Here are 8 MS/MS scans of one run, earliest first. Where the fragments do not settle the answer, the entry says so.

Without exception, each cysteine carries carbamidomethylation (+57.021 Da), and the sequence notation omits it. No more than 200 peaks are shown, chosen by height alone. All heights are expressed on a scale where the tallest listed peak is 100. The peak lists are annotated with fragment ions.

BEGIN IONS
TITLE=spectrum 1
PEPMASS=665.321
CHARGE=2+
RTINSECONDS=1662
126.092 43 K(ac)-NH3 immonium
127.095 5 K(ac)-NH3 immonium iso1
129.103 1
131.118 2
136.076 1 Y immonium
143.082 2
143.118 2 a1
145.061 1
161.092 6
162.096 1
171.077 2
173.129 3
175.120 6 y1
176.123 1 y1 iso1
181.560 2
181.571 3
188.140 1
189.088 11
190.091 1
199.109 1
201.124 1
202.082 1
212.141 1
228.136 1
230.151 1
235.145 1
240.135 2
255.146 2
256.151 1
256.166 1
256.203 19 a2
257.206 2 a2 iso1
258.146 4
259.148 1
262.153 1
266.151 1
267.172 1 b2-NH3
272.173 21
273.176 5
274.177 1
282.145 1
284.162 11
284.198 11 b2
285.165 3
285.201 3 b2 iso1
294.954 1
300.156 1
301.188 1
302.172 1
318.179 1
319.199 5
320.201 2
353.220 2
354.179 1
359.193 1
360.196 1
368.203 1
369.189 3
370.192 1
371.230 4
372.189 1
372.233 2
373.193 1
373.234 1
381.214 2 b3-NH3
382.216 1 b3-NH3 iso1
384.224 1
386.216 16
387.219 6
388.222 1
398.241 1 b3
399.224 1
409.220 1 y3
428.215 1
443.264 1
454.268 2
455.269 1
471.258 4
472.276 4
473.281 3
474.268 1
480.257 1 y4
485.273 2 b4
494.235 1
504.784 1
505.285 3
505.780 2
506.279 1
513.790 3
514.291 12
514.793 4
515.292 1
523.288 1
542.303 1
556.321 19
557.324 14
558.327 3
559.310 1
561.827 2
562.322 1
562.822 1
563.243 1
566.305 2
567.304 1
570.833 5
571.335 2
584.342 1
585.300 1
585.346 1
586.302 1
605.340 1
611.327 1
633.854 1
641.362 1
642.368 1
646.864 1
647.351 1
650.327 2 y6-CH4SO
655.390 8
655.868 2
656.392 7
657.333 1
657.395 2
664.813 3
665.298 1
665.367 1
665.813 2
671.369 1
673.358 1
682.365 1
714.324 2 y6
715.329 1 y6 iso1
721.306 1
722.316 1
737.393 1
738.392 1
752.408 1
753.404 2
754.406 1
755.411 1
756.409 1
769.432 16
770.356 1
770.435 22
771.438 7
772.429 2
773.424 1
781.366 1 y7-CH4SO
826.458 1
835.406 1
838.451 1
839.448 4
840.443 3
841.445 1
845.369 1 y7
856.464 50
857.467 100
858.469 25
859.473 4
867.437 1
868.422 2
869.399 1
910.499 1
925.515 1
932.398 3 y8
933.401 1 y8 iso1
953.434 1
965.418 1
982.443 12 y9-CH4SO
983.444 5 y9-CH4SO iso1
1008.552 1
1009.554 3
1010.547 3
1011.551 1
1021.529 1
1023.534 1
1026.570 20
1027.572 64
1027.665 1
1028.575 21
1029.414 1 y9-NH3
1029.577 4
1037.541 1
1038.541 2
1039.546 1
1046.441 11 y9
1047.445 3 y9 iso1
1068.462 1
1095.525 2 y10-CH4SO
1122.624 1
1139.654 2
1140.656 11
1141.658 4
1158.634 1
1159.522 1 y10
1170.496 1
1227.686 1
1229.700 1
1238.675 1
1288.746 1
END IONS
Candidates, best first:
  K[Acetyl]INSMSM[Oxidation]AAYR, favoured
  K[Acetyl]INSM[Oxidation]SMAAYR, outside chance
Same sequence; the site is what is uncertain.

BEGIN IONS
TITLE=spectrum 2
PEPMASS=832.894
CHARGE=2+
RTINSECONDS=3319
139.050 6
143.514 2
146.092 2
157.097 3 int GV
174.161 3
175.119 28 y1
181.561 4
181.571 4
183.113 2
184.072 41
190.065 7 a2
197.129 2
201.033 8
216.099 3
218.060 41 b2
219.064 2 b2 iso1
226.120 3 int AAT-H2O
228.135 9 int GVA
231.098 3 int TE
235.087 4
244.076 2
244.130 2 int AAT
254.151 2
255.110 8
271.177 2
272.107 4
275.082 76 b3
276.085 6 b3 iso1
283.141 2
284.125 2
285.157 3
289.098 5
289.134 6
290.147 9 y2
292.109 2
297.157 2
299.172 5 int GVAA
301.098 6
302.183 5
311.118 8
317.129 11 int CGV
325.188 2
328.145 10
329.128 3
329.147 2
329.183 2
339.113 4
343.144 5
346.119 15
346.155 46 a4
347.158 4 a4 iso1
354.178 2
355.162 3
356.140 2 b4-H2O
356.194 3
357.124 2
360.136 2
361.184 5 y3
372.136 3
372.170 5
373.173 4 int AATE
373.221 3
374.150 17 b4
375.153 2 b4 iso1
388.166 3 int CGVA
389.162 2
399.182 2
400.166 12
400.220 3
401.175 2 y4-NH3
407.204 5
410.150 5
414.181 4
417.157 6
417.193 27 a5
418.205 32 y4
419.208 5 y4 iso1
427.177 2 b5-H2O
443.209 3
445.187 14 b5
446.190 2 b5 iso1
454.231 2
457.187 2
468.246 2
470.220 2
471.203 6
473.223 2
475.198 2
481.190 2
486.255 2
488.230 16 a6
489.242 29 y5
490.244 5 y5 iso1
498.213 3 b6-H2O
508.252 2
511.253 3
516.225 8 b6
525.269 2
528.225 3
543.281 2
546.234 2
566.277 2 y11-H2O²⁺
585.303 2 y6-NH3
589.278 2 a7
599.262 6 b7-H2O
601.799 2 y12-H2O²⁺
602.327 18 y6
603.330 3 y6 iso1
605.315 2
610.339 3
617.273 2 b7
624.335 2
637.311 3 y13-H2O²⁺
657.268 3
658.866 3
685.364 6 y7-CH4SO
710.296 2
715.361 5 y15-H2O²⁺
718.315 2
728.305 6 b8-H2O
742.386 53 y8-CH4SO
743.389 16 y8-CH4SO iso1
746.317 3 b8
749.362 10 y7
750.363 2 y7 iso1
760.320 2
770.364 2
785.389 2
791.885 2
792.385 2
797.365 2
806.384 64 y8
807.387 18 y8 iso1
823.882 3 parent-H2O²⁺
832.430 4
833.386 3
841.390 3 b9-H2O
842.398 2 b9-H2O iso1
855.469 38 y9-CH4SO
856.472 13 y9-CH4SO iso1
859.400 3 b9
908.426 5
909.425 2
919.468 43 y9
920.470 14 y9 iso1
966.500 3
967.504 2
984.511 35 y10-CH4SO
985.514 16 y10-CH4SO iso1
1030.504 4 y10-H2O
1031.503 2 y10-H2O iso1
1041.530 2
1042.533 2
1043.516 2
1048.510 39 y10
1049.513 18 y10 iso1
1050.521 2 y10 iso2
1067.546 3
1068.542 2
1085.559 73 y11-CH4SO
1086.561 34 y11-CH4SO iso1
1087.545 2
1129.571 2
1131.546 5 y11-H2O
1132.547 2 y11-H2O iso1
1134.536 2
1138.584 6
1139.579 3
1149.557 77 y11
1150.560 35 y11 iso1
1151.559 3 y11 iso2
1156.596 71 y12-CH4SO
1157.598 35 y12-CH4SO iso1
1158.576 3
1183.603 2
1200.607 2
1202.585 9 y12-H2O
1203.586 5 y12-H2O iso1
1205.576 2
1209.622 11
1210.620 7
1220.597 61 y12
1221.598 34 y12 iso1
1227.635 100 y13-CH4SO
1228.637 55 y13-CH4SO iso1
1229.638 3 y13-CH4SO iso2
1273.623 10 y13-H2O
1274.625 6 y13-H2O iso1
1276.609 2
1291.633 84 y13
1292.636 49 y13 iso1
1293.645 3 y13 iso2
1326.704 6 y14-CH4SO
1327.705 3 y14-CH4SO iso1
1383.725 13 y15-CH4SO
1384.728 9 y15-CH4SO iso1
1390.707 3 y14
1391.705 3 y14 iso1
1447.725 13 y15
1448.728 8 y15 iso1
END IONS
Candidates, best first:
  GCGVAATELGM[Oxidation]LAGADR, secure
Bond coverage: 15 of 16

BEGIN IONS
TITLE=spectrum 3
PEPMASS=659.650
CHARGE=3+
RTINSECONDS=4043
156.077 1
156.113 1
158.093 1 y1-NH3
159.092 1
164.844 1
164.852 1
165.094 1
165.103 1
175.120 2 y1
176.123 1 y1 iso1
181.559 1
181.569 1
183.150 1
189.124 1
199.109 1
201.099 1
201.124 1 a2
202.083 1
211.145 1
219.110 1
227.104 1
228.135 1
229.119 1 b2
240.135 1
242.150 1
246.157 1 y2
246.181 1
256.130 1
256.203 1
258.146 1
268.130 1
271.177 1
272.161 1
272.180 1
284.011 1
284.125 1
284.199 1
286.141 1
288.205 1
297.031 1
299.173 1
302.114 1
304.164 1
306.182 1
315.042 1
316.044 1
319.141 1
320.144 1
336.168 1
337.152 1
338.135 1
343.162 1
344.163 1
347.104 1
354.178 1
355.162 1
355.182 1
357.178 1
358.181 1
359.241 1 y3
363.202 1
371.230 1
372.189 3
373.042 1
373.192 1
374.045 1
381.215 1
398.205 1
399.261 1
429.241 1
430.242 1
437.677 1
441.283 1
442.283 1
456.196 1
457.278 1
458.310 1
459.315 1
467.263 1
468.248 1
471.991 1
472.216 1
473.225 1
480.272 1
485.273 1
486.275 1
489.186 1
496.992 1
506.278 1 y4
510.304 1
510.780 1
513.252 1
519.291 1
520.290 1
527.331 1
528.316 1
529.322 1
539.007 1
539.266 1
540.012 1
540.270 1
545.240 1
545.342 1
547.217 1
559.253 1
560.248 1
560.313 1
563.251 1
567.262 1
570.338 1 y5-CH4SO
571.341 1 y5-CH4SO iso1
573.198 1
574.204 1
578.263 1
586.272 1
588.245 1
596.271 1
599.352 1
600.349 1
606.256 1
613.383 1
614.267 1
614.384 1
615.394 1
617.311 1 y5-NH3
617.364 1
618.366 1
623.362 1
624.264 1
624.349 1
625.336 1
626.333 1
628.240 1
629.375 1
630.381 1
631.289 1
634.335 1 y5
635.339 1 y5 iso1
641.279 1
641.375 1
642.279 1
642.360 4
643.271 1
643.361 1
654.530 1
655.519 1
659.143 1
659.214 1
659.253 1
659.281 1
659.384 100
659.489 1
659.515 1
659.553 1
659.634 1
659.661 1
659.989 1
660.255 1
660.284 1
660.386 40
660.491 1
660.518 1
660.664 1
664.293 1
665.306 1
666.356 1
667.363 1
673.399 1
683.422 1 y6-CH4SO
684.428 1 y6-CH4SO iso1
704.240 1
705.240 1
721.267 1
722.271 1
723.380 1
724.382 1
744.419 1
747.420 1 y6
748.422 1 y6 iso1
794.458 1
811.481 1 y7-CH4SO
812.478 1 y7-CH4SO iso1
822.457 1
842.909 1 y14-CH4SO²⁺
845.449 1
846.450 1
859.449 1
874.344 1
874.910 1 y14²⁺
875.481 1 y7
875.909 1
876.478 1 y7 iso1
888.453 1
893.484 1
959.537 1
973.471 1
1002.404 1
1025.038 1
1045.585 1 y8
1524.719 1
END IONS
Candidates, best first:
  DLPEGCEMK[Acetyl]QLQM[Oxidation]LAR, secure
Bond coverage: 9 of 15

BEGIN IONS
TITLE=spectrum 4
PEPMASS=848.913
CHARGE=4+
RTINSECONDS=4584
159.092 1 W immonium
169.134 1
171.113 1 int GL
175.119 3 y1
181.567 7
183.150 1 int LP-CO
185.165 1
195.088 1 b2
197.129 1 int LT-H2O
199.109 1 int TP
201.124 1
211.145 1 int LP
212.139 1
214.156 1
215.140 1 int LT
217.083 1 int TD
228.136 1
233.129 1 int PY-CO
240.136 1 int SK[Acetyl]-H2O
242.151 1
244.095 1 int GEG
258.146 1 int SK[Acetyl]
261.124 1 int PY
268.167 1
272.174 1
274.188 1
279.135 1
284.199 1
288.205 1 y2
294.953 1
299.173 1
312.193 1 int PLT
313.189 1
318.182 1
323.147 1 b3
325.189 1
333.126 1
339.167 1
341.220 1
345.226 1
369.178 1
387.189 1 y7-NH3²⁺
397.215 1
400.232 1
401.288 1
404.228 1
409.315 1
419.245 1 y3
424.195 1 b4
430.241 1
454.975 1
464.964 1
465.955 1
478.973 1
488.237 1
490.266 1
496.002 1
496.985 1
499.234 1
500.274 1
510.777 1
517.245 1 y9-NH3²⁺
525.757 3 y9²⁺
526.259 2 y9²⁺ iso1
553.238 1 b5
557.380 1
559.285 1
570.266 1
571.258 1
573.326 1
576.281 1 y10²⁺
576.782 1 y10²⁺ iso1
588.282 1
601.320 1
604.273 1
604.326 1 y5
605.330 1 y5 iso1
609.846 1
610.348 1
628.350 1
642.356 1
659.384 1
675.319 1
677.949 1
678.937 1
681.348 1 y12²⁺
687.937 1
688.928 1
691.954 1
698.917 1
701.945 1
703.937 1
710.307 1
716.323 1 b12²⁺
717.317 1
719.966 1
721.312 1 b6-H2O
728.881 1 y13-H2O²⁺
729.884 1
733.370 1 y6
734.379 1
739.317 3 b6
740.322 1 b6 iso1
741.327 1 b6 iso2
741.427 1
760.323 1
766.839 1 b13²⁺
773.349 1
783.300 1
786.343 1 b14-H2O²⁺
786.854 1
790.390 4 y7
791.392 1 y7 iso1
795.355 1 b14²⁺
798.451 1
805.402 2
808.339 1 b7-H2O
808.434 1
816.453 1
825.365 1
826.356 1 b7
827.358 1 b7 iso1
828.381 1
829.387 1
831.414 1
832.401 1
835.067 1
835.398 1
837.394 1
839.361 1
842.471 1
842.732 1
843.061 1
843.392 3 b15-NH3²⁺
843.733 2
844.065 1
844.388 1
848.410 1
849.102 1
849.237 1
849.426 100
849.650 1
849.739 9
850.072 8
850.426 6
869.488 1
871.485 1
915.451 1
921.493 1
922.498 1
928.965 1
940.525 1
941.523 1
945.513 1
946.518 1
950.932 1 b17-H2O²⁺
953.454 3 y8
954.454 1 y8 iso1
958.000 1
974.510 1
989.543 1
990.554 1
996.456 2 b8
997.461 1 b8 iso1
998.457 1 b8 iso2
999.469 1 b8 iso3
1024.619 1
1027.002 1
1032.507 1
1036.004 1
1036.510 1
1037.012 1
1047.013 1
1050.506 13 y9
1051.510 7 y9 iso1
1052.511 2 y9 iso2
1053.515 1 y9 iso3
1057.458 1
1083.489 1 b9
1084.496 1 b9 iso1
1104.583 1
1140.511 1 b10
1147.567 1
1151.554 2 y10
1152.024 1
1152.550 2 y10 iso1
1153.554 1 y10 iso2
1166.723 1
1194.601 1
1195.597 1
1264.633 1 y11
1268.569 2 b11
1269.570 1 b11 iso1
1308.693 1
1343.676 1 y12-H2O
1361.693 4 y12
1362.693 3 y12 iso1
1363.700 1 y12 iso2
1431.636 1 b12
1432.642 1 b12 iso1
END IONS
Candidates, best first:
  HGQTEWSK[Acetyl]SGQYTGLTDLPLTPYGEGQMLR, secure
Bond coverage: 24 of 29

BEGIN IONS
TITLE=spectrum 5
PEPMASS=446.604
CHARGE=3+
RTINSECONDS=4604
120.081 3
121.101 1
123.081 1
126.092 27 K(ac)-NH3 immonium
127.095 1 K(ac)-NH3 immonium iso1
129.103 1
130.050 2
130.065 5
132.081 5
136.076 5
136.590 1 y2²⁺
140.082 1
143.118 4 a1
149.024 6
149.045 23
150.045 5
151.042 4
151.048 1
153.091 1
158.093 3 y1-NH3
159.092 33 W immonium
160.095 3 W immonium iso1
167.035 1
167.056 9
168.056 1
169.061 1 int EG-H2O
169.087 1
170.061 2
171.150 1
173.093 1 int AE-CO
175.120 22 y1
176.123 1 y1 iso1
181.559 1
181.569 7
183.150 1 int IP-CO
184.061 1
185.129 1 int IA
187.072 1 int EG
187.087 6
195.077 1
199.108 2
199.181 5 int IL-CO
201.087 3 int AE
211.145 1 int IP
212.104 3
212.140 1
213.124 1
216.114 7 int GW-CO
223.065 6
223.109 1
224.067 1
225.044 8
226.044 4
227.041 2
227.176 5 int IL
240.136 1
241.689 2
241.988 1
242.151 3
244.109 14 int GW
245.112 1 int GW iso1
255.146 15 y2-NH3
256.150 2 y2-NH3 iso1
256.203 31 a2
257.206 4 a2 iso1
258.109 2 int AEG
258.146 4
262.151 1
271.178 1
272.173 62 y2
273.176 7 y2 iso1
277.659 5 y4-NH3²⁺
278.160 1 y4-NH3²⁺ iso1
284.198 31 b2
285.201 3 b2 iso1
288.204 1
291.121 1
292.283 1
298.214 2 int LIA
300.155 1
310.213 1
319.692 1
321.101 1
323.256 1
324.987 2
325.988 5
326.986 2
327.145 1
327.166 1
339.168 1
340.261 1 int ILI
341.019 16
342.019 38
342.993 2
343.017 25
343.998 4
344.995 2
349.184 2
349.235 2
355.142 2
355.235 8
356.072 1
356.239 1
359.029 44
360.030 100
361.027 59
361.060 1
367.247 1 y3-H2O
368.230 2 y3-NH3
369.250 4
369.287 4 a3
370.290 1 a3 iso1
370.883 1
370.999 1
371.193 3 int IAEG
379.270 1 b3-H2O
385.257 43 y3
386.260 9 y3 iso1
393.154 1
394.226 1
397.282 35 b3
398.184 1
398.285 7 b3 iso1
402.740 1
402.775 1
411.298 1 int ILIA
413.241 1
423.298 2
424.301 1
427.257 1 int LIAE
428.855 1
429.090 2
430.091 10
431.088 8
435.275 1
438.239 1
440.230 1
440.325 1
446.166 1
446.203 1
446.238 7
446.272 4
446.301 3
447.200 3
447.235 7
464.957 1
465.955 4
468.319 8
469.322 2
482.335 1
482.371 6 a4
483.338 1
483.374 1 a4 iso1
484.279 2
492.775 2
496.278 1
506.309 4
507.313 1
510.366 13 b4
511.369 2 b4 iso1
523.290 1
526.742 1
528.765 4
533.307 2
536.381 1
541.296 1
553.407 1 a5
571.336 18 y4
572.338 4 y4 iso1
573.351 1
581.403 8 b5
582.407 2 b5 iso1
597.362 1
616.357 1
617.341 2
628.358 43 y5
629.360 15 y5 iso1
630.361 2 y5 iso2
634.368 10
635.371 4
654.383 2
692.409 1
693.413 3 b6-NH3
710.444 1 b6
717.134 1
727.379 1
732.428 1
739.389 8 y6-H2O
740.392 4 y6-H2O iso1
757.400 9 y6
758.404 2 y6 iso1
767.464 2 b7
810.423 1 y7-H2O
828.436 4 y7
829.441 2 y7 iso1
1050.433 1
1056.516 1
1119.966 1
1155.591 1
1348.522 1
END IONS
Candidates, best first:
  K[Acetyl]ILIAEGWIPR, secure
Bond coverage: 9 of 10

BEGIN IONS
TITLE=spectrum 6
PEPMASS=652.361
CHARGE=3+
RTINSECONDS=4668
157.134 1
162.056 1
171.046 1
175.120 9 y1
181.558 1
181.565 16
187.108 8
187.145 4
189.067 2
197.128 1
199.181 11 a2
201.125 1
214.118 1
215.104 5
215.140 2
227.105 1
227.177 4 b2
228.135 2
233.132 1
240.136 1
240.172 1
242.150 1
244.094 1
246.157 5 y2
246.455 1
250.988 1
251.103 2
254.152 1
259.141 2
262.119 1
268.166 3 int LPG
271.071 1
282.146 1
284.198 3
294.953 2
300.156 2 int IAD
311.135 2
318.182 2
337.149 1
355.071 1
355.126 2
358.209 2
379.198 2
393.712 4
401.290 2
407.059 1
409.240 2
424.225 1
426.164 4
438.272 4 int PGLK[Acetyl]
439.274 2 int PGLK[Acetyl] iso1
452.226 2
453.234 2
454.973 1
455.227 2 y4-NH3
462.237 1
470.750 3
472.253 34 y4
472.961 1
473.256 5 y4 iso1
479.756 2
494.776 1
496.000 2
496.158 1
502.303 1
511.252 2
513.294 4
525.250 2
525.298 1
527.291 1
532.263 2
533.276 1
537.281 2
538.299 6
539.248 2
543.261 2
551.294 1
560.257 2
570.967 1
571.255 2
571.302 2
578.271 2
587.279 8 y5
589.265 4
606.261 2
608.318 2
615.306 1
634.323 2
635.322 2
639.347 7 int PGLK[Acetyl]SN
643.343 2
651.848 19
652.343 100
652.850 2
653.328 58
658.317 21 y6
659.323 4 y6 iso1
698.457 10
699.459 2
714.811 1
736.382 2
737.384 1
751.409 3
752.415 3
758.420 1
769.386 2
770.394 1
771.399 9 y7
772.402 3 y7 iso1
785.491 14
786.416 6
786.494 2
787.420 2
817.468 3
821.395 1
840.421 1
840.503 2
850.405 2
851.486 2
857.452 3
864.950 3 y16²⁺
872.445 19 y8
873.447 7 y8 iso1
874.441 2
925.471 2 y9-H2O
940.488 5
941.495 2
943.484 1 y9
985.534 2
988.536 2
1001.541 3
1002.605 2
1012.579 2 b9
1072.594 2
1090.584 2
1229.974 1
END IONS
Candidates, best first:
  LLPGLK[Acetyl]SNFATIADPEAR, secure
Bond coverage: 9 of 17

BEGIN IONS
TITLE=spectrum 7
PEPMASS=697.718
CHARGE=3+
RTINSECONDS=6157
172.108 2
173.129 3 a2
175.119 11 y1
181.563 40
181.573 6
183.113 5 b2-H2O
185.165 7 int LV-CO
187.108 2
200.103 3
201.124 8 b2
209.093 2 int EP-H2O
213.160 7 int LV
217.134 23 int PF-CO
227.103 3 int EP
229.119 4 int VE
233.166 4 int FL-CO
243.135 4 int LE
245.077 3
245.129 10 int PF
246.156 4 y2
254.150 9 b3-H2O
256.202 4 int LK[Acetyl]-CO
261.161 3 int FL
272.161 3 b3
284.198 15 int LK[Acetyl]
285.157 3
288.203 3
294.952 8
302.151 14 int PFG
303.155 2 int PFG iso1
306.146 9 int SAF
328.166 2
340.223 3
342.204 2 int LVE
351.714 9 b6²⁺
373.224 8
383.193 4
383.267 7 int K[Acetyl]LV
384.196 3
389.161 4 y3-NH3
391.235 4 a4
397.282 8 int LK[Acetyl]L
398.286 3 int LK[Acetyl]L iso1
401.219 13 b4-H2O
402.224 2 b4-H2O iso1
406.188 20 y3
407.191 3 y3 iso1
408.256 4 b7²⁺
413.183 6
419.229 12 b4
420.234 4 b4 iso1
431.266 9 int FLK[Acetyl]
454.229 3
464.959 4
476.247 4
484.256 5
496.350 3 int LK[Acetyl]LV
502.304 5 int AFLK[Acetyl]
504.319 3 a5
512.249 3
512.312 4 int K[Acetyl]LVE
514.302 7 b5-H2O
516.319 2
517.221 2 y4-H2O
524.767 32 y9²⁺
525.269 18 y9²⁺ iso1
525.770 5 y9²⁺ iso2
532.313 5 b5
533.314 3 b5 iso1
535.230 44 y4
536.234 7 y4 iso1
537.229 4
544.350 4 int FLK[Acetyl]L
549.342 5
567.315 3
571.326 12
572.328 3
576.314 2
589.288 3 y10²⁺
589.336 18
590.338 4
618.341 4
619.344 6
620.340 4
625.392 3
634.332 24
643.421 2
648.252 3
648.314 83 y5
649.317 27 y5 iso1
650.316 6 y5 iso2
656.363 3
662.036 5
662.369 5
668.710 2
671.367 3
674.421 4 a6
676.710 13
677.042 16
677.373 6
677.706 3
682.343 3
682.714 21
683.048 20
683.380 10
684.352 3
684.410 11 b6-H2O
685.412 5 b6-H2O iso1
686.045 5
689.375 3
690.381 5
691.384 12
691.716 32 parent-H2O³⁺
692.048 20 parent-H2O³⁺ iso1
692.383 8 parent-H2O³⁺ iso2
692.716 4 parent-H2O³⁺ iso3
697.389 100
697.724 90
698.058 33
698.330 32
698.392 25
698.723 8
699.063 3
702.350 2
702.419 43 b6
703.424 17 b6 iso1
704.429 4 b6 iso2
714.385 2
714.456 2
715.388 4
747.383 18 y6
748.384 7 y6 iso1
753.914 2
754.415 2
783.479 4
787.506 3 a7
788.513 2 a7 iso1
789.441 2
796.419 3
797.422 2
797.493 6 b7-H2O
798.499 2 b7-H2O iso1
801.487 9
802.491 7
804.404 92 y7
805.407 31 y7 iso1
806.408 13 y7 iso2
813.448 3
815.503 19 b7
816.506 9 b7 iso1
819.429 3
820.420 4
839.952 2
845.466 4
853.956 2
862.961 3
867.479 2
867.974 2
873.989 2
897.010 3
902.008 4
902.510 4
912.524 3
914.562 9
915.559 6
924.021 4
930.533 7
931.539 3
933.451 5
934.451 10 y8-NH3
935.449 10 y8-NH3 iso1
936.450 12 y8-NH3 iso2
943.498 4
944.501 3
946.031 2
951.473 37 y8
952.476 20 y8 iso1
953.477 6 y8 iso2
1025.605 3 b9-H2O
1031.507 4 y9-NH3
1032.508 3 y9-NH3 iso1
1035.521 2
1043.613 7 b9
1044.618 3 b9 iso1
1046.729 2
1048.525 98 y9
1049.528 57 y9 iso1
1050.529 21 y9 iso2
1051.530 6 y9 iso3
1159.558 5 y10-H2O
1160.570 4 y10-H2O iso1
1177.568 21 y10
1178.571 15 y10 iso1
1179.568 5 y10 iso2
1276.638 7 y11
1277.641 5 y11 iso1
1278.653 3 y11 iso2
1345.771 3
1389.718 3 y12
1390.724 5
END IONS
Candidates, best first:
  ISAFLK[Acetyl]LVEPFGVLECAR, secure
Bond coverage: 16 of 17

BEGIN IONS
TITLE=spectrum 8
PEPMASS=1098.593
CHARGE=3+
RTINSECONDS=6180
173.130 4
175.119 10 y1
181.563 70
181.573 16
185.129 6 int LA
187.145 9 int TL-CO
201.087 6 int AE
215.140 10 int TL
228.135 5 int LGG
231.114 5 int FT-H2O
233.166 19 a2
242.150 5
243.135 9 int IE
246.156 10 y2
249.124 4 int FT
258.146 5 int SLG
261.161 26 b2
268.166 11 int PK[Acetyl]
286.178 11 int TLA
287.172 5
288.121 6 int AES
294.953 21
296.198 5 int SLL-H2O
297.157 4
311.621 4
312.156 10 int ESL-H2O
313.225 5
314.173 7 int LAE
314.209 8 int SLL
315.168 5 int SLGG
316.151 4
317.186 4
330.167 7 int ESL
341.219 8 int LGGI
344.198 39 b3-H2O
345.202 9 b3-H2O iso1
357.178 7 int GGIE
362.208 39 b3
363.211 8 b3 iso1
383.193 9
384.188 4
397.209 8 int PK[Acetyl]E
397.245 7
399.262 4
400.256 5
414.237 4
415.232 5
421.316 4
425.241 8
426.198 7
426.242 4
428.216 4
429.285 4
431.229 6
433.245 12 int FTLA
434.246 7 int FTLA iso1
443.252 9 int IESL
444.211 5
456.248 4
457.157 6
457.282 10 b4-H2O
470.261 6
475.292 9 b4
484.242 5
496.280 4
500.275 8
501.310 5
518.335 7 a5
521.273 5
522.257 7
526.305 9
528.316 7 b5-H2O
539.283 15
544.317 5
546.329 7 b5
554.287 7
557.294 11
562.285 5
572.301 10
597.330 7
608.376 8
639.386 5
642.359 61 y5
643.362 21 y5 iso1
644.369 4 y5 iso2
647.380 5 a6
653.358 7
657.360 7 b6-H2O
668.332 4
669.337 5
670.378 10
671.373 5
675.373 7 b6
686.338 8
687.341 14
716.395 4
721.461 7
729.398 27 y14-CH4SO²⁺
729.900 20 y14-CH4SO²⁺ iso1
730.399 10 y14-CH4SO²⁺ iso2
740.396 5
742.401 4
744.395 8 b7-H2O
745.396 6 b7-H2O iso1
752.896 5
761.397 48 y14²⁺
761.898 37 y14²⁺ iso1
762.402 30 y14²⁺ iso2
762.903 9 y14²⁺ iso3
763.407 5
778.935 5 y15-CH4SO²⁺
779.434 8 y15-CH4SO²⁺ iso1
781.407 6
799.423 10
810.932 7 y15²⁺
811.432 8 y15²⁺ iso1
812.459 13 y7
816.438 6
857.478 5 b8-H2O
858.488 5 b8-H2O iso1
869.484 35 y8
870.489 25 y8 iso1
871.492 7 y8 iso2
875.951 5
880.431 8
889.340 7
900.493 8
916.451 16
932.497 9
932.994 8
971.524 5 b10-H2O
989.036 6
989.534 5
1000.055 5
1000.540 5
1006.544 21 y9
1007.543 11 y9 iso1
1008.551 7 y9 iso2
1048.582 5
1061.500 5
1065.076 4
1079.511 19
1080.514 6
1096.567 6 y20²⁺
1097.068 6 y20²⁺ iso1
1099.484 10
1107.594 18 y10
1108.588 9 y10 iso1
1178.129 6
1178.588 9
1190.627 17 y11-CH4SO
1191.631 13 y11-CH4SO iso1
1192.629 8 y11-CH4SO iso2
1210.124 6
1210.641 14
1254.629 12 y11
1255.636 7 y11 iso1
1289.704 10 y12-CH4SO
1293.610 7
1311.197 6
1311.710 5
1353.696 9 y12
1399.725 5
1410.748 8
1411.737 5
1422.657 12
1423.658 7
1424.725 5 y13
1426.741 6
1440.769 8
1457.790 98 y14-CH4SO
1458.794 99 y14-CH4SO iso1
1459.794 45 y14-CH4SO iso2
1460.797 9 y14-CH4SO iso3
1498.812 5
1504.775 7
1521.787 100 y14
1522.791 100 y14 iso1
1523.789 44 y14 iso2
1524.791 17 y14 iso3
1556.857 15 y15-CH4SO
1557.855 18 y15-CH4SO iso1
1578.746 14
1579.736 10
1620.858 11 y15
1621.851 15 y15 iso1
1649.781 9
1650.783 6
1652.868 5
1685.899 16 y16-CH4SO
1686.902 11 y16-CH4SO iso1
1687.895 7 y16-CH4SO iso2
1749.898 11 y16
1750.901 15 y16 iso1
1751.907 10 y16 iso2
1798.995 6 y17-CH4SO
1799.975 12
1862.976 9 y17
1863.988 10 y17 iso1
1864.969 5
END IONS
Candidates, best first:
  LFTLAESLGGIESLLEVPAVM[Oxidation]THGGIPK[Acetyl]EAR, secure
Bond coverage: 20 of 30

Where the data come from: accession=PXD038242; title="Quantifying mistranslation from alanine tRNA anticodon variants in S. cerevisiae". Species sampled: Saccharomyces cerevisiae. Protease for the digest: trypsin. The fragmentation method was HCD, and the measurements were made on Orbitrap Eclipse.